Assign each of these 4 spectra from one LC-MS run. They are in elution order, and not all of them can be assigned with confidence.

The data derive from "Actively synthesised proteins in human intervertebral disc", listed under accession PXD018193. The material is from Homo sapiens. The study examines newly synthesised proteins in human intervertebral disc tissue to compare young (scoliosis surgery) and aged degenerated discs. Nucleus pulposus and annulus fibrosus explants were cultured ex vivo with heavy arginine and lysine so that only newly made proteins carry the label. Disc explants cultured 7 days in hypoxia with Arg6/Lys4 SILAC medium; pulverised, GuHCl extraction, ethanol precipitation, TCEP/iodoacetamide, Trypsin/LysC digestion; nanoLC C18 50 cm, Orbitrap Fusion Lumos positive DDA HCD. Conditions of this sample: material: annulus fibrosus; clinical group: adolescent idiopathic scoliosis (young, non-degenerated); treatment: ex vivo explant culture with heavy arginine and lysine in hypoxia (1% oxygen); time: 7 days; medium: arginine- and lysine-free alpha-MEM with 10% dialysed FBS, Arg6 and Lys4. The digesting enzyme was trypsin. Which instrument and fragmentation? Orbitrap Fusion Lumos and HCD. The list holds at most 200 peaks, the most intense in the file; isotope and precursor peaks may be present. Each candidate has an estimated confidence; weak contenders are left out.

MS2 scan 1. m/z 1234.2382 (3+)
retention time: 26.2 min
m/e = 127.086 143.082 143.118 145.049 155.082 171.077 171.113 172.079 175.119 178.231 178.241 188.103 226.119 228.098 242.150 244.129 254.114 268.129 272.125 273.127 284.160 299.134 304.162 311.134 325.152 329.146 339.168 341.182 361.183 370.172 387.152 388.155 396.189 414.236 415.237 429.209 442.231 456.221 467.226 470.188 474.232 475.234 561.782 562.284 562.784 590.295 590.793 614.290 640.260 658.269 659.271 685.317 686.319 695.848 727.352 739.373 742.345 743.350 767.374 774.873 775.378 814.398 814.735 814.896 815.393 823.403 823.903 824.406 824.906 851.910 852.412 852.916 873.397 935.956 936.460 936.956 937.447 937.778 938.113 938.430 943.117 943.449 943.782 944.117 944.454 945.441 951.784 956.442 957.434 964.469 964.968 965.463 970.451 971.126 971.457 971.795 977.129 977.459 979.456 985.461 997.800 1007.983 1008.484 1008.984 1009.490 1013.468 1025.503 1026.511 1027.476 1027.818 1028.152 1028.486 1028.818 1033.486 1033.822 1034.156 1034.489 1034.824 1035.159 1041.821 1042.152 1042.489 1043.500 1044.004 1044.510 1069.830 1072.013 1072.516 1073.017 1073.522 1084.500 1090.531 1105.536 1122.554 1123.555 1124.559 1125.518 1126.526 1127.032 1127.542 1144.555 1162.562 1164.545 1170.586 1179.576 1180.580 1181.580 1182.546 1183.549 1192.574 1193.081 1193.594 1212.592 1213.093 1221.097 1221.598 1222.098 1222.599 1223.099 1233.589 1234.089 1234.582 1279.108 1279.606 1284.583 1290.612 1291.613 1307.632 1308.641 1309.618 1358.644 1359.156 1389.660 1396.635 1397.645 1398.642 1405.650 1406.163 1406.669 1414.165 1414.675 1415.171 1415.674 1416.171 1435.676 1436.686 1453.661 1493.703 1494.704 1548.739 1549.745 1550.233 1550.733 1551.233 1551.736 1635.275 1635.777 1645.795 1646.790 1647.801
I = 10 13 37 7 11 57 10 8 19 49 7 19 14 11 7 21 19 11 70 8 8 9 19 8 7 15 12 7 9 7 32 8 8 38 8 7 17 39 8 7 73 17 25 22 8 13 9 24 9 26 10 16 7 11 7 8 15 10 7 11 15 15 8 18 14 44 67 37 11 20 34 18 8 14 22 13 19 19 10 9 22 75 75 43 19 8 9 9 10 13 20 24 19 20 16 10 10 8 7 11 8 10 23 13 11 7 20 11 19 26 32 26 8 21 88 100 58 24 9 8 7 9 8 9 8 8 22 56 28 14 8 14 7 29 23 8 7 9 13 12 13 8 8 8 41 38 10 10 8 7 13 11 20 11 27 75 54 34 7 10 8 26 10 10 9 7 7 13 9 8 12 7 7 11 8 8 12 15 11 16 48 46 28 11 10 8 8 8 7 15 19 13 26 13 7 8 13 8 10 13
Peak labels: y13 1453.661 | y13²⁺ 727.352 | y24²⁺ 1279.108 | b12 1144.555 | b13 1307.632 | b15 1435.676 | b16 1548.739 | b16²⁺ 774.873 | b24²⁺ 1193.081 | y10-NH3 1125.518 | y29-NH3²⁺ 1493.703 | b12-H2O 1126.526 | b13-NH3 1290.612 | b16²⁺ isotope 775.378 | y24²⁺ isotope 1279.606 | b13-NH3 isotope 1291.613 | b13 isotope 1308.641 | b15 isotope 1436.686 | b16 isotope 1549.745
First choice: HDSVDSGVSK(+4.03)GAYAGITGNPSGWHSSSR(+6.02)GHDGMSQR(+6.02) - 0.35 / GEDLQSSDPATESTQNNQWTEVM(+15.99)FMATRELLR - 0.05

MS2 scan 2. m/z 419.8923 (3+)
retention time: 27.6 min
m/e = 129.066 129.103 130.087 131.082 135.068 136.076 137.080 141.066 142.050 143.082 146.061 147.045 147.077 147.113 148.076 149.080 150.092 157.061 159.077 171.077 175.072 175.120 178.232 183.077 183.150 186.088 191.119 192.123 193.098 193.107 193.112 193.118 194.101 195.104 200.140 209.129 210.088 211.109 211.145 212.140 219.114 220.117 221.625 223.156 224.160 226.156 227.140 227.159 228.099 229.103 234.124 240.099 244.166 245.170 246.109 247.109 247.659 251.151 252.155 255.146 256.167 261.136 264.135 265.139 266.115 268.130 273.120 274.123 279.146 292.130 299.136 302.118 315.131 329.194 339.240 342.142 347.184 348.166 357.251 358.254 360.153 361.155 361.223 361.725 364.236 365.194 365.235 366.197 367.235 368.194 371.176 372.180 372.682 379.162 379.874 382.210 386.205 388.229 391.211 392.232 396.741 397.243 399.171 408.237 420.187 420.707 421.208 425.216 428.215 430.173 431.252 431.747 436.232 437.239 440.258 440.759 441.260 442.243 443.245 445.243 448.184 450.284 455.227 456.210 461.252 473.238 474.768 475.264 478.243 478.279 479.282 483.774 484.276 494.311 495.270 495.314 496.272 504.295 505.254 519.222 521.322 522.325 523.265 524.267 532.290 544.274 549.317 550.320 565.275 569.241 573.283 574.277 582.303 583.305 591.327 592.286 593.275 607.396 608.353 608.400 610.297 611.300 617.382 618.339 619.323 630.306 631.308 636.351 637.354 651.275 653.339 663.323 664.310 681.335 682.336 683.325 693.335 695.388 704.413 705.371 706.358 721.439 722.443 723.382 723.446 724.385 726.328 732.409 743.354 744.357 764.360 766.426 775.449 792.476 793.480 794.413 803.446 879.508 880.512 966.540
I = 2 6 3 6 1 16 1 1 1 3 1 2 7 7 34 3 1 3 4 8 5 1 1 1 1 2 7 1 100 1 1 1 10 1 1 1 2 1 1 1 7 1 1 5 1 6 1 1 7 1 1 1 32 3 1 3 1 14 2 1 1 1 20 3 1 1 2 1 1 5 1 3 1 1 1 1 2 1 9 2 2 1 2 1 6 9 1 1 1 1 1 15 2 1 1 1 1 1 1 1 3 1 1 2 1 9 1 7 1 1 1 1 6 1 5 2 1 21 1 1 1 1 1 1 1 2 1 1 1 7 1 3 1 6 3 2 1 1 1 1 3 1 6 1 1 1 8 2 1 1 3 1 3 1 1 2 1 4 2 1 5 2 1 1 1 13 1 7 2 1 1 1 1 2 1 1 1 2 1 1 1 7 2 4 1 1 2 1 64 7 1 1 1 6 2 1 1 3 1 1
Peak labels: y1 147.113 | y2 244.166 | y3 357.251 | y4 494.311 | y4²⁺ 247.659 | y5 607.396 | y6 721.439 | y6²⁺ 361.223 | y7 792.476 | y7²⁺ 396.741 | y8 879.508 | y8²⁺ 440.258 | y9 966.540 | y9²⁺ 483.774 | b2 292.130 | b3 379.162 | b6 651.275 | b7 764.360 | y1-H2O 129.103 | y1-NH3 130.087 | y2-H2O 226.156 | y2-NH3 227.140 | y3-H2O 339.240 | y6-NH3 704.413 | y7-NH3 775.449 | y7-NH3²⁺ 388.229 | y8-H2O²⁺ 431.252 | y8-NH3²⁺ 431.747 | y9-H2O²⁺ 474.768 | y9-NH3²⁺ 475.264 | b4-H2O 448.184 | b5-H2O 519.222 | a1 193.098 | a2 264.135 | int(ASS-H2O) 228.099 | int(ASS) 246.109 | int(SAN) 273.120 | int(SSAN) 360.153 | int(LHL) 364.236 | int(NLH) 365.194 | int(SANL) 386.205 | int(ANLH) 436.232 | int(NLHL) 478.279 | Imm-Y 136.076 | Imm-Y isotope 137.080 | y2-H2O isotope 227.159 | int(ASS-H2O) isotope 229.103 | y2 isotope 245.170 | a2 isotope 265.139 | y3 isotope 358.254 | int(SSAN) isotope 361.155 | y6²⁺ isotope 361.725 | int(NLH) isotope 366.197 | y7²⁺ isotope 397.243 | int(ANLH) isotope 437.239 | y8²⁺ isotope 440.759 | y8²⁺ 2nd isotope 441.260 | int(NLHL) isotope 479.282 | y9²⁺ isotope 484.276 | y4 isotope 495.314 | y5 isotope 608.400 | y6 isotope 722.443 | y6 2nd isotope 723.446 | y7 isotope 793.480 | y8 isotope 880.512
First choice: (+57.02)-YASSANLHLPK - 0.70

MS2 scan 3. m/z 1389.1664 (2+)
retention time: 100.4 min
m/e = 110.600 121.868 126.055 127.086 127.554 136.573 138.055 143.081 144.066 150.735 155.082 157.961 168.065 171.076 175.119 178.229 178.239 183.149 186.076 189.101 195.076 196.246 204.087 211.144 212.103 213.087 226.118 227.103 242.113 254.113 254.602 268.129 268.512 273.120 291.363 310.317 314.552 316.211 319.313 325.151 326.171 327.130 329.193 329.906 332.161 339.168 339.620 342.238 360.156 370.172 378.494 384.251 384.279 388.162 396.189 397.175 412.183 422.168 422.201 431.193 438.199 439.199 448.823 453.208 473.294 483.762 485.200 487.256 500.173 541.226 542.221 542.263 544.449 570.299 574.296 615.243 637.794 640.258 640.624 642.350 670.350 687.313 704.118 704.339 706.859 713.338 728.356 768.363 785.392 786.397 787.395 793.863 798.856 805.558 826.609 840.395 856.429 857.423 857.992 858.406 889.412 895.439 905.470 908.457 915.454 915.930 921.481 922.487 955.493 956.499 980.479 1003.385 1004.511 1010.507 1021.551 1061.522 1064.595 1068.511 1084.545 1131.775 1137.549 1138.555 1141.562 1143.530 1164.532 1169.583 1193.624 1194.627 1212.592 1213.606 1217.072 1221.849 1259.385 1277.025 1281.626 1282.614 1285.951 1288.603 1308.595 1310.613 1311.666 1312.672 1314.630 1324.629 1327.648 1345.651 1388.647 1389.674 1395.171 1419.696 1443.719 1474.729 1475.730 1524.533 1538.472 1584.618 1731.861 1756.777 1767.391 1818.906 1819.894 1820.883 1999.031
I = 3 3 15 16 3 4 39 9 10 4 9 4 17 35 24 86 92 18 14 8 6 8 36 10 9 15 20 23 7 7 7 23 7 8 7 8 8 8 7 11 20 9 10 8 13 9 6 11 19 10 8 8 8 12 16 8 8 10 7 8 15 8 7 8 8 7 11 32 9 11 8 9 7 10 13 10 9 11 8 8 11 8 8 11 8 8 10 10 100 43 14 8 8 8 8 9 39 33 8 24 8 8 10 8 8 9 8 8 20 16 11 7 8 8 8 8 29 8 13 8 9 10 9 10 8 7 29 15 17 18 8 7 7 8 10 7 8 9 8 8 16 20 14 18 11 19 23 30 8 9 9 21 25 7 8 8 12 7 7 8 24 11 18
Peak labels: y1 175.119 | y5 574.296 | y7 785.392 | y8 856.429 | y9 955.493 | y10 1084.545 | y11 1212.592 | y12 1311.666 | y13 1474.729 | y16 1731.861 | y17 1818.906 | b3 273.120 | b4 370.172 | b5 485.200 | y7-NH3 768.363 | y21-NH3²⁺ 1137.549 | b6-NH3 615.243 | int(PEV) 326.171 | int(NPD) 327.130 | int(PDF) 360.156 | int(PNSP) 396.189 | y7 isotope 786.397 | y7 2nd isotope 787.395 | y9 isotope 956.499 | y12 isotope 1312.672 | y13 isotope 1475.730
First choice: ASNPDFPEVSSGIYVQEVAPNSPSQR with an M+2 precursor - 0.90 / ASN(+0.98)PDFPEVSSGIYVQEVAPNSPSQR with an M+1 precursor - 0.10
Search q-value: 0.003

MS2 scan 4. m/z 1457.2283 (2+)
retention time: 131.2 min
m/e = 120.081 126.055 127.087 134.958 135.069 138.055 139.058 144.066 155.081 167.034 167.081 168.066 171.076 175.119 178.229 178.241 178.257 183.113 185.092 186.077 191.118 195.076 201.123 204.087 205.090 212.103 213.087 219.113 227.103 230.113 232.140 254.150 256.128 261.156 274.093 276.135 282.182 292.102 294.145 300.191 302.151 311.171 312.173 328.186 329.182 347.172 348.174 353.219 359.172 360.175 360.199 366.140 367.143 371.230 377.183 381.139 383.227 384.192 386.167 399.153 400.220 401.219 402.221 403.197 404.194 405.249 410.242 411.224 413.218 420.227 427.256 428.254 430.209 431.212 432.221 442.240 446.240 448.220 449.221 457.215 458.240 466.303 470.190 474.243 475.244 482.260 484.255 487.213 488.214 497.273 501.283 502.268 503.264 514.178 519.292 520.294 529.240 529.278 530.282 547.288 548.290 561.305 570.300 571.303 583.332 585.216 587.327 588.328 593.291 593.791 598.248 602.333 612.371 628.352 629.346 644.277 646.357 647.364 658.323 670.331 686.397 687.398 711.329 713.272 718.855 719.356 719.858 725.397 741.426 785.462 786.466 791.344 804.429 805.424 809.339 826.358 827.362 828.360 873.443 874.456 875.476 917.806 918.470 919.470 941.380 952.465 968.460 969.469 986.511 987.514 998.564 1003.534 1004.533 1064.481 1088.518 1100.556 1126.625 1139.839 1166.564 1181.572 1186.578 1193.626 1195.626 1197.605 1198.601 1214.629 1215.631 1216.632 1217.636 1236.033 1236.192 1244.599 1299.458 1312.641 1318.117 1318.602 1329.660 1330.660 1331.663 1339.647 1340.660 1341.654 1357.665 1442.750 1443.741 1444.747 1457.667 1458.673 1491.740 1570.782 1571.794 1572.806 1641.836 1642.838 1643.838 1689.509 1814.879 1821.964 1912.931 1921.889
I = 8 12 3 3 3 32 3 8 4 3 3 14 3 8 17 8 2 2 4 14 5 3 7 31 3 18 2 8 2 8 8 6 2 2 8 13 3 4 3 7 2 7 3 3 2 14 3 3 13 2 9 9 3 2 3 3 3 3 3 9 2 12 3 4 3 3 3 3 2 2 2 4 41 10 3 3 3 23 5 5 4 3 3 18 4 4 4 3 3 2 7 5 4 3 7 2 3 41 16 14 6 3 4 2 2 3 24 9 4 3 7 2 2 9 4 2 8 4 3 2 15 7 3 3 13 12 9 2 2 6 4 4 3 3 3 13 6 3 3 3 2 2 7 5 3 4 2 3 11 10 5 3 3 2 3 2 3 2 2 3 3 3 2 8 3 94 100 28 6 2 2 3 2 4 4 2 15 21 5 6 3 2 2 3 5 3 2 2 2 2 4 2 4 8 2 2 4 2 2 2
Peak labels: y1 175.119 | y2 232.140 | y3 360.199 | y4 474.243 | y5 587.327 | y6 686.397 | y7 785.462 | y8 1003.534 | y10 1214.629 | y11 1329.660 | y12 1442.750 | y14 1641.836 | b2 219.113 | b3 347.172 | b4 448.220 | b5 547.288 | b6 646.357 | b10 1100.556 | y4-NH3 457.215 | y5-NH3 570.300 | y8-NH3 986.511 | y10-NH3 1197.605 | y11-NH3 1312.641 | y24-NH3²⁺ 1339.647 | b4-H2O 430.209 | b5-H2O 529.278 | b6-H2O 628.352 | b7-H2O 741.426 | a2 191.118 | a4 420.227 | a5 519.292 | int(TV-H2O) 183.113 | int(DP-CO) 185.092 | int(TV) 201.123 | int(PN) 212.103 | int(DP) 213.087 | int(PE) 227.103 | int(QT) 230.113 | int(FQ) 276.135 | int(TVV-H2O) 282.182 | int(TVV) 300.191 | int(QTV-H2O) 311.171 | int(VLD) 328.186 | int(QTV) 329.182 | int(FQT-H2O) 359.172 | int(FQT) 377.183 | int(DPEG) 399.153 | int(VVLD) 427.256 | int(QTVV) 428.254 | int(PEGDA) 470.190 | int(PNW(+31.99)V) 529.240 | int(PEGDAQ) 598.248 | Imm-F 120.081 | int(QTV-H2O) isotope 312.173 | b3 isotope 348.174 | int(FQT-H2O) isotope 360.175 | b4-H2O isotope 431.212 | b4 isotope 449.221 | y4 isotope 475.244 | a5 isotope 520.294 | b5-H2O isotope 530.282 | b5 isotope 548.290 | y5-NH3 isotope 571.303 | y5 isotope 588.328 | b6 isotope 647.364 | y6 isotope 687.398 | y7 isotope 786.466 | y8-NH3 isotope 987.514 | y8 isotope 1004.533 | y10-NH3 isotope 1198.601 | y10 isotope 1215.631 | y10 2nd isotope 1216.632 | y10 3rd isotope 1217.636 | y11 isotope 1330.660 | y11 2nd isotope 1331.663 | y12 isotope 1443.741 | y12 2nd isotope 1444.747 | y14 isotope 1642.838 | y14 2nd isotope 1643.838
First choice: AFQTVVLDPEGDAQIDPNW(+31.99)VVLNQGR - 0.90
Mass error: +4.0 ppm | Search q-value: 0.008